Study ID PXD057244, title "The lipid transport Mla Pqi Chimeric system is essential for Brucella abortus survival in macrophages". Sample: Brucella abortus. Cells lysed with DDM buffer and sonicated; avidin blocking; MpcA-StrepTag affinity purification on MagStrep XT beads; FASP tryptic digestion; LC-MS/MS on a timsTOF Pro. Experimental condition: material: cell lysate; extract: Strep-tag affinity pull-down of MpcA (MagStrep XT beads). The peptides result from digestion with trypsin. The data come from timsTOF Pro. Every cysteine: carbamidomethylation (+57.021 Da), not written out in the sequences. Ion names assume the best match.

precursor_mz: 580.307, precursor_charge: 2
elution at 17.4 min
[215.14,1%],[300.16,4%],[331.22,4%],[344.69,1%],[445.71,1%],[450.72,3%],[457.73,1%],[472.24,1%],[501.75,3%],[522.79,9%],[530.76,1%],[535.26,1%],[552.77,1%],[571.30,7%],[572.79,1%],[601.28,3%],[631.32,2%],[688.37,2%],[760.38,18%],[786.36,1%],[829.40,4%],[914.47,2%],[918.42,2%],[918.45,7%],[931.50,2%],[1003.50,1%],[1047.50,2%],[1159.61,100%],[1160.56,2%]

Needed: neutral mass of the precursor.
With 1.00728 as the proton mass, (m/z − 1.00728) × 2 = 1158.599 Da.

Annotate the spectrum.
y_2 +RR (331.22) | y_5 +EID (688.37) | y_5^2 (344.69) | y_7 +KD (931.50) | y_8^2 +L (522.79) | b_4 (472.24) | b_5 +E (601.28) | b_7 +ID (829.40) | y_6-17 (786.36) | y_7-17 (914.47) | y_7-17^2 (457.73) | precursor-18^2 (571.30) | precursor (1159.61)

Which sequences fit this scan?
DLKDEIDRR
Estimated probability: 0.99